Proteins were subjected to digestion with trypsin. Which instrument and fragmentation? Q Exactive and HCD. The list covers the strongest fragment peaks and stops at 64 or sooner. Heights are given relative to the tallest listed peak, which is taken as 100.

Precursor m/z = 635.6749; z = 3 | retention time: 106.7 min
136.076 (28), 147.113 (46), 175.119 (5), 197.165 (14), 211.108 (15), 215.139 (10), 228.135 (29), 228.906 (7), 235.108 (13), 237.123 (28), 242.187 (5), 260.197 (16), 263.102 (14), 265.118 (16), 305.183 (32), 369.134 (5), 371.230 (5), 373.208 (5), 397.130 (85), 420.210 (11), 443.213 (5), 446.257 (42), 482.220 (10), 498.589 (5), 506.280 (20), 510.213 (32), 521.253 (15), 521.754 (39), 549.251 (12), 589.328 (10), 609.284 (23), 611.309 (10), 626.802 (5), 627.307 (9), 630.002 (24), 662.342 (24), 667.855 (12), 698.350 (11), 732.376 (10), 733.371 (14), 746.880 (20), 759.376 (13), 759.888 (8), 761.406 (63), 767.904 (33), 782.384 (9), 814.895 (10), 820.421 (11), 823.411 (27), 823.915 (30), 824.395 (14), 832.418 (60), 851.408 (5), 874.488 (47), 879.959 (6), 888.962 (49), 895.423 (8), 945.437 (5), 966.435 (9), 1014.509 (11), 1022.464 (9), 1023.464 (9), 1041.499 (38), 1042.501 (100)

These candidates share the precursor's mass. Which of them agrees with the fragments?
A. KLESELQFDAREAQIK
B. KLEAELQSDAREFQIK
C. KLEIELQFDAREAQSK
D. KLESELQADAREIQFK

B. Count of matched b and y ions: 10 for A, 15 for B, 7 for C and 9 for D.

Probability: 99%
Marked peaks:
mz,ion
147.11,y1
242.19,b2
260.20,y2
371.23,b3
443.21,int(LEAE)
446.26,y7^2
611.31,y10^2
630.00,precursor-NH3^3
667.86,y11^2
732.38,y12^2
759.38,b13^2
767.90,y13^2
814.90,b14-NH3^2
823.41,b14^2
823.92,y14-NH3^2
832.42,y14^2
874.49,y7-NH3
879.96,b15^2
888.96,y15^2
1014.51,b9